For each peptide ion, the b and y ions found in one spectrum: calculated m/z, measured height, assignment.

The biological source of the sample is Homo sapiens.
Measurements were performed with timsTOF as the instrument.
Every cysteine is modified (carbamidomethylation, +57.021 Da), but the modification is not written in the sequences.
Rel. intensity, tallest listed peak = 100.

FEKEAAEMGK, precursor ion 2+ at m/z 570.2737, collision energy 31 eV
- 277.118 20 b2
- 335.175 29 y3
- 405.213 63 b3
- 464.217 12 y4
- 534.256 69 b4
- 535.254 71 y5
- 605.293 16 b5
- 606.292 100 y6
- 676.330 22 b6
- 735.334 82 y7
- 805.373 35 b7
- 863.429 68 y8
- 936.413 31 b8
- 992.472 34 y9
- 993.435 10 b9

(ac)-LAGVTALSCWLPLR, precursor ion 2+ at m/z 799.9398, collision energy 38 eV
- 227.139 51 b2
- 284.160 71 b3
- 288.203 63 y2
- 383.229 41 b4
- 385.256 65 y3
- 484.277 41 b5
- 498.340 38 y4
- 555.314 41 b6
- 668.398 30 b7
- 684.419 35 y5
- 755.430 25 b8
- 844.450 51 y6
- 915.460 21 b9
- 931.482 100 y7
- 1044.566 83 y8
- 1101.540 32 b10
- 1115.603 95 y9
- 1216.651 14 y10
- 1315.719 21 y11
- 1372.741 43 y12
- 1443.778 30 y13

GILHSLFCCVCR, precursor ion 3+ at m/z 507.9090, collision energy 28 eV
- 335.150 58 y2
- 434.218 36 y3
- 594.249 46 y4
- 621.372 100 b6
- 754.279 54 y5
- 768.440 46 b7

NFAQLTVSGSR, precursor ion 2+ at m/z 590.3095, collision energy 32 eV
- 262.119 33 b2
- 319.172 21 y3
- 333.156 17 b3
- 406.204 23 y4
- 461.214 14 b4
- 505.273 17 y5
- 574.298 30 b5
- 606.321 100 y6
- 719.405 63 y7
- 847.463 51 y8
- 918.468 8 b9
- 918.500 74 y9

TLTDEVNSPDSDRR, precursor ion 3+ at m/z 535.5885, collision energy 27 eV
- 215.139 12 b2
- 267.143 17 y4 2+
- 316.187 4 b3
- 331.220 5 y2
- 416.699 13 y7 2+
- 431.214 9 b4
- 473.720 28 y8 2+
- 523.255 25 y9 2+
- 533.279 9 y4
- 587.776 24 y10 2+
- 645.289 23 y11 2+
- 648.306 7 y5
- 659.325 11 b6
- 695.813 100 y12 2+
- 745.359 8 y6
- 752.355 6 y13 2+

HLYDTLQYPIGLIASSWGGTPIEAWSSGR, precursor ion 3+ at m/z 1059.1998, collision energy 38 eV
- 319.172 60 y3
- 372.190 56 b6 2+
- 406.204 60 y4
- 552.278 84 y10 2+
- 592.284 55 y5
- 651.330 56 b11 2+
- 663.321 34 y6
- 707.872 100 b12 2+
- 743.372 17 b6
- 764.414 37 b13 2+
- 792.363 27 y7
- 843.448 56 b15 2+
- 871.431 32 b7
- 886.965 28 b16 2+
- 1002.500 43 y9
- 1008.515 42 b18 2+
- 1034.494 16 b8
- 1037.026 49 b19 2+
- 1071.553 31 y21 2+
- 1087.549 47 b20 2+
- 1103.548 18 y10
- 1153.084 46 y22 2+
- 1160.569 59 y11
- 1217.591 75 y12
- 1244.631 45 b10
- 1292.658 36 b24 2+
- 1403.670 39 y13
- 1429.213 24 b26 2+
- 1527.821 28 b13
- 1598.858 24 b14

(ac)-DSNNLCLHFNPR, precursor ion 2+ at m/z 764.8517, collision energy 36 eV
- 245.077 80 b2
- 272.172 68 y2
- 359.120 55 b3
- 386.215 95 y3
- 473.163 100 b4
- 533.283 44 y4
- 586.247 30 b5
- 670.342 36 y5
- 783.426 72 y6
- 859.361 59 b7
- 943.457 56 y7
- 996.420 25 b8
- 1056.541 57 y8
- 1143.489 50 b9
- 1170.584 32 y9
- 1257.532 21 b10
- 1284.627 38 y10

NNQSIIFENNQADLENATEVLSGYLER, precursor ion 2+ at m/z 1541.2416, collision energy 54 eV
- 444.184 85 b4
- 637.330 58 y5
- 724.362 62 y6
- 837.446 79 y7
- 1174.549 38 b10
- 1373.644 42 b12
- 1593.812 100 y14

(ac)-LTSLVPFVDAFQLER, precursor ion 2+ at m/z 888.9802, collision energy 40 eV
- 257.150 18 b2
- 344.182 45 b3
- 457.266 60 b4
- 556.334 100 b5
- 800.455 13 b7
- 878.437 11 y7
- 977.505 22 y8
- 1085.588 6 b10
- 1124.573 21 y9
- 1221.626 87 y10
- 1232.656 6 b11
- 1320.695 17 y11
- 1520.811 10 y13